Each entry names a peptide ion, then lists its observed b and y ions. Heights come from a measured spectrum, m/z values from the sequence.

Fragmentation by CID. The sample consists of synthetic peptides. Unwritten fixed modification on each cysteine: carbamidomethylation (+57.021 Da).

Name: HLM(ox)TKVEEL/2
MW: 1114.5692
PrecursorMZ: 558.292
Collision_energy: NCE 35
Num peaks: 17
251.150 71 b2
261.145 9 y2
363.702 3 b6 2+
390.187 6 y3
398.186 11 b3
428.223 20 b7 2+
489.255 11 y4
492.745 100 b8 2+
499.233 14 b4
617.350 6 y5
627.328 17 b5
718.398 20 y6
726.397 14 b6
855.439 37 b7
865.434 77 y7
978.518 26 y8
984.482 3 b8

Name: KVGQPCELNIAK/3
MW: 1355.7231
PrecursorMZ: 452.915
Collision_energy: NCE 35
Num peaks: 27
147.113 3 y1
218.150 6 y2
228.171 4 b2
255.655 3 b5 2+
279.684 5 y5 2+
285.192 3 b3
331.234 4 y3
335.671 17 b6 2+
344.205 2 y6 2+
400.192 23 b7 2+
413.251 35 b4
424.221 2 y7 2+
445.277 18 y4
472.747 100 y8 2+
510.303 3 b5
513.755 2 b9 2+
536.776 1 y9 2+
558.361 35 y5
565.287 6 y10 2+
570.298 10 b10 2+
605.816 12 b11 2+
614.821 3 y11 2+
670.334 4 b6
687.404 40 y6
799.377 3 b7
847.434 3 y7
944.487 2 y8

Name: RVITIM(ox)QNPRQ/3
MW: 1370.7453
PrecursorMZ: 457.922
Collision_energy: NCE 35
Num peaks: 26
147.076 16 y1
185.134 3 b3 2+
200.619 5 y3 2+
257.640 5 y4 2+
292.200 1 b5 2+
303.178 3 y2
321.670 14 y5 2+
365.718 63 b6 2+
369.261 11 b3
395.187 58 y6 2+
400.230 82 y3
429.747 21 b7 2+
451.729 30 y7 2+
470.309 12 b4
486.768 55 b8 2+
502.253 8 y8 2+
514.273 29 y4
535.295 10 b9 2+
558.795 3 y9 2+
583.393 53 b5
608.329 3 y10 2+
613.345 100 b10 2+
642.332 52 y5
730.428 11 b6
789.367 5 y6
858.487 3 b7

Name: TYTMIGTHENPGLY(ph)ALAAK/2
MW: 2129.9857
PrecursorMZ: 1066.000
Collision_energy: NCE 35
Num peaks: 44
366.166 3 b3
402.271 5 y4
473.308 7 y5
497.206 3 b4
517.734 1 b9 2+
574.756 3 b10 2+
610.291 4 b5
623.282 2 b11 2+
651.793 1 b12 2+
667.312 4 b6
682.324 5 y12 2+
708.335 6 b13 2+
716.338 12 y6
732.848 9 y13 2+
761.359 18 y14 2+
768.360 3 b7
817.901 23 y15 2+
829.422 16 y7
865.368 37 b15 2+
883.421 26 y16 2+
886.443 25 y8
905.419 16 b8
921.910 8 b16 2+
933.945 40 y17 2+
957.429 16 b17 2+
983.496 100 y9
992.947 6 b18 2+
1015.476 5 y18 2+
1034.461 47 b9
1097.539 20 y10
1148.504 80 b10
1226.582 4 y11
1245.557 5 b11
1302.578 3 b12
1363.641 27 y12
1415.662 13 b13
1464.688 11 y13
1521.710 46 y14
1634.794 3 y15
1658.692 11 b14
1729.729 8 b15
1842.813 10 b16
1913.850 9 b17
1984.887 3 b18

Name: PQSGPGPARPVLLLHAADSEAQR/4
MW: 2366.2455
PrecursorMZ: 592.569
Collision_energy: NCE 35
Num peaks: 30
226.119 6 b2
313.151 2 b3
374.215 5 y3
424.722 2 b9 2+
492.728 13 y9 2+
503.257 3 y4
507.628 18 b15 3+
522.783 2 b11 2+
531.307 18 b16 3+
549.270 5 y10 2+
554.986 9 b17 3+
579.325 6 b12 2+
582.992 2 y16 3+
615.343 1 y17 3+
622.339 2 b19 3+
634.350 3 y18 3+
635.867 9 b13 2+
665.353 2 b20 3+
666.701 7 y19 3+
685.708 9 y20 3+
689.032 1 b21 3+
692.336 16 b8
705.316 9 y6
714.719 100 y21 3+
757.405 6 y22 3+
760.938 5 b15 2+
776.353 20 y7
847.390 17 y8
848.437 8 b9
984.449 3 y9

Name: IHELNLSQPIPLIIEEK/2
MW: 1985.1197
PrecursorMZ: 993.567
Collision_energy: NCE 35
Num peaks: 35
380.193 10 b3
405.198 5 y3
493.277 6 b4
518.282 17 y4
590.353 6 y10 2+
607.320 11 b5
631.366 9 y5
678.388 2 b12 2+
720.404 34 b6
734.930 2 b13 2+
744.450 2 y6
791.472 2 b14 2+
807.436 16 b7
841.503 66 y7
855.993 2 b15 2+
868.496 2 y15 2+
920.514 3 b16 2+
935.495 66 b8
937.025 33 y16 2+
954.587 5 y8
1032.547 4 b9
1051.640 100 y9
1145.631 48 b10
1179.698 12 y10
1242.684 1 b11
1266.730 49 y11
1355.768 9 b12
1379.814 16 y12
1468.852 23 b13
1493.857 13 y13
1581.936 11 b14
1606.941 11 y14
1710.979 5 b15
1735.984 9 y15
1840.021 2 b16

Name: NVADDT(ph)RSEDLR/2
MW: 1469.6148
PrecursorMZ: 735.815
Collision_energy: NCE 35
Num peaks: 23
288.203 100 y2
388.206 1 y6 2+
403.230 5 y3
478.714 1 y7 2+
515.210 3 b5
532.273 2 y4
534.703 1 b9 2+
536.227 6 y8 2+
593.740 4 y9 2+
619.305 6 y5
629.259 15 y10 2+
648.759 1 b11 2+
678.793 13 y11 2+
696.224 13 b6
775.406 8 y6
852.325 3 b7
939.357 1 b8
956.420 4 y7
1068.399 7 b9
1071.447 3 y8
1183.426 77 b10
1257.511 2 y10
1296.510 2 b11

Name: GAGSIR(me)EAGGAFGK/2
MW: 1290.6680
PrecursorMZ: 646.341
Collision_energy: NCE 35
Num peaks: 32
186.087 5 b3
204.134 21 y2
273.119 2 b4
343.185 2 b7 2+
351.203 42 y3
368.685 2 y8 2+
386.203 15 b5
422.240 11 y4
435.725 2 b10 2+
453.743 5 y9 2+
471.244 5 b11 2+
479.261 13 y5
510.285 6 y10 2+
536.283 31 y6
544.778 6 b12 2+
553.801 25 y11 2+
556.320 11 b6
573.289 10 b13 2+
582.312 35 y12 2+
607.320 21 y7
617.831 10 y13 2+
685.363 19 b7
736.362 12 y8
756.400 21 b8
813.421 16 b9
870.443 19 b10
906.479 9 y9
941.480 93 b11
1019.563 2 y10
1088.548 100 b12
1145.570 54 b13
1163.617 27 y12

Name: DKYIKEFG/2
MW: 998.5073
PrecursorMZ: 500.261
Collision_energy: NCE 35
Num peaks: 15
223.108 10 y2
244.129 17 b2
324.689 1 b5 2+
352.150 2 y3
378.700 2 y6 2+
389.211 13 b6 2+
407.193 26 b3
442.747 87 y7 2+
462.745 39 b7 2+
480.245 36 y4
520.277 21 b4
593.329 53 y5
648.372 9 b5
756.393 100 y6
777.414 9 b6

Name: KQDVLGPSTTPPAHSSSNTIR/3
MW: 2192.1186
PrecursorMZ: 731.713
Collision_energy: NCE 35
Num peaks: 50
257.161 3 b2
288.203 2 y2
295.666 2 y5 2+
369.711 3 b7 2+
372.188 5 b3
382.698 2 y7 2+
389.251 2 y3
413.227 2 b8 2+
451.228 10 y8 2+
471.256 10 b4
486.746 5 y9 2+
503.294 5 y4
514.275 3 b10 2+
535.273 8 y10 2+
562.801 3 b11 2+
583.799 90 y11 2+
584.340 100 b5
590.326 7 y5
611.327 3 b12 2+
634.323 10 y12 2+
641.362 24 b6
646.846 5 b13 2+
677.358 21 y6
684.847 20 y13 2+
715.375 32 b14 2+
738.414 1 b7
758.891 4 b15 2+
764.390 32 y7
776.889 28 y15 2+
802.407 2 b16 2+
805.400 48 y16 2+
825.446 4 b8
845.923 6 b17 2+
861.942 40 y17 2+
901.449 14 y8
902.945 5 b18 2+
911.476 17 y18 2+
926.494 6 b9
953.469 4 b19 2+
968.990 28 y19 2+
972.486 7 y9
1010.011 13 b20 2+
1027.542 43 b10
1033.019 29 y20 2+
1069.538 22 y10
1124.595 1 b11
1166.591 32 y11
1221.647 4 b12
1267.639 2 y12
1292.684 6 b13